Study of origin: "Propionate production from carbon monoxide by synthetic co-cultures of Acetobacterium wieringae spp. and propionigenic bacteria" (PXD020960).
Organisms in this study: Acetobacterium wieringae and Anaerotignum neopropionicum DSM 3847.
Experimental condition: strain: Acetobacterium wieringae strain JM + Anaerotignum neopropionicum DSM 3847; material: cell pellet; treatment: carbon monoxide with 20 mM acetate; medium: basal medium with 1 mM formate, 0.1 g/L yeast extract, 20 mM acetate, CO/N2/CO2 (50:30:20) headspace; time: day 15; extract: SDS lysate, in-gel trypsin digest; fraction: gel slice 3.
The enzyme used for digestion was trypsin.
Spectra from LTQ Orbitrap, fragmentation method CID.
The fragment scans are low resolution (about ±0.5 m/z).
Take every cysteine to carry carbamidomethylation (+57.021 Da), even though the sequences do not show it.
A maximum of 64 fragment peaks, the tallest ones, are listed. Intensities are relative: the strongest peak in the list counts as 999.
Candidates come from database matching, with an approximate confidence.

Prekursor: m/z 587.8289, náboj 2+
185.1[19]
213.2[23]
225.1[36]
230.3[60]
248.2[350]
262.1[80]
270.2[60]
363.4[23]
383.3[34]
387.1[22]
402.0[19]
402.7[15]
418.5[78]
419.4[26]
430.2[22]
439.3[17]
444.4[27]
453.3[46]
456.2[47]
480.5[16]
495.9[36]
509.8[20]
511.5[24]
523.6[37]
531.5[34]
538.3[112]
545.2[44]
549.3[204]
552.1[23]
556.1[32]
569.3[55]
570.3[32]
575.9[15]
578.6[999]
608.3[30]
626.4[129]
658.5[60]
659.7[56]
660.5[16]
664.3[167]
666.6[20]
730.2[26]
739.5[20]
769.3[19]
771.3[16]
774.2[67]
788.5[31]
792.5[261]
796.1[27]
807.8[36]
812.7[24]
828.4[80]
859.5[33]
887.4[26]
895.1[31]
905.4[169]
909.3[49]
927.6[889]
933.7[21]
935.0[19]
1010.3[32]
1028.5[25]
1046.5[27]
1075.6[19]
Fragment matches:
248.2  y2 +TK
549.3  y4 +WD
664.3  y5 +D
792.5  y6 +K
905.4  y7 +I
453.3  y7++
538.3  y9++ +GI
270.2  b3 +VGI
383.3  b4 +I
511.5  b5 +K
626.4  b6 +D
927.6  b8 +WD
1028.5  b9 +T
230.3  y2-H2O
887.4  y7-H2O
608.3  b6-H2O
578.6  precursor-H2O++
Top candidate: VGIIKDWDTK (confidence 0.99)
Mods: none
Formula: C54H87N13O16
Monoisotopic mass: 1173.6394 Da
Bonds covered: 7 of 9
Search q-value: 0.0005
Protein's organism: Anaerotignum neopropionicum
Neutral mass: 1173.643 Da
Residues the ladder does not order: G2-I3, W7-D8